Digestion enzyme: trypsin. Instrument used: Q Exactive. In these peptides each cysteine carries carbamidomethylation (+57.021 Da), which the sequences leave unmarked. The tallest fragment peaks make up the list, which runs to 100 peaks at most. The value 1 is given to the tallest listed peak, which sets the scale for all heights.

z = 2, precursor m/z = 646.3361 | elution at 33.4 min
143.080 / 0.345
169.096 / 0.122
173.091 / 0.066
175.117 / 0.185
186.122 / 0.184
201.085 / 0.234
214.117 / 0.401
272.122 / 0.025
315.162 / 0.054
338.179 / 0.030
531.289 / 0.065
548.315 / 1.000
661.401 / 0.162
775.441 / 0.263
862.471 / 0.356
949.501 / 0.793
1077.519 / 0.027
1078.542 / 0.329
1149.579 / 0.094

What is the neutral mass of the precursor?
1290.658 Da, i.e. (m/z − 1.00728) × 2.

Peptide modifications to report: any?
No modifications to list.

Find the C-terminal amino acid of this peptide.
Residue: arginine (R).

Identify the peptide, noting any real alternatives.
AAAESSNLPLYR 0.99

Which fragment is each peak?
y1+ at 175.12; y2+ at 338.18; y4+ at 548.32; y5+ at 661.40; y6+ at 775.44; y7+ at 862.47; y8+ at 949.50; y9+ at 1078.54; y10+ at 1149.58; b2+ at 143.08; b3+ at 214.12; y4-NH3+ at 531.29; a3+ at 186.12; int. AE-CO at 173.09; int. AE at 201.09; int. AAE at 272.12; int. SNL at 315.16

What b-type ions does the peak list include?
b2 and b3.

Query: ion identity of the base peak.
m/z 548.315 is y4+: the last 4 residues (PLYR), charge 1+.

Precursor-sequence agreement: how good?
The theoretical value, m/z 646.3357, yields a relative error of +0.6 ppm.

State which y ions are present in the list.
y1, y2, y4, y5, y6, y7, y8, y9 and y10.